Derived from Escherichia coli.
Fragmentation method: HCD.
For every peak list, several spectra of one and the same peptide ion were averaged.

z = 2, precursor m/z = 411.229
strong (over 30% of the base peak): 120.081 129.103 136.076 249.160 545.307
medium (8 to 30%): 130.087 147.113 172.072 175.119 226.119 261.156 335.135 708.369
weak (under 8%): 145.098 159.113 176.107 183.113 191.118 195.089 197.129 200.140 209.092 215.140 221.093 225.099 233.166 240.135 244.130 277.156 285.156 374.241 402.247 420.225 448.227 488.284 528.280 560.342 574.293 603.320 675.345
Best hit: LYGNLNK, probability 99%
Mods: none
Chemical formula: C37H60N10O11
Explained intensity: 71%
Residues the ladder does not order: none
Assigned peaks: {"y1-H2O": 129.10, "y1-NH3": 130.09, "immonium Y": 136.08, "y1": 147.11, "int. GN": 172.07, "int. YG": 221.09, "y2-NH3": 244.13, "a2": 249.16, "y2": 261.16, "b2": 277.16, "int. GNL": 285.16, "int. YGN": 335.14, "y3": 374.24, "int. YGNL": 448.23, "y4": 488.28, "y5-NH3": 528.28, "y5": 545.31, "b6": 675.35, "y6": 708.37}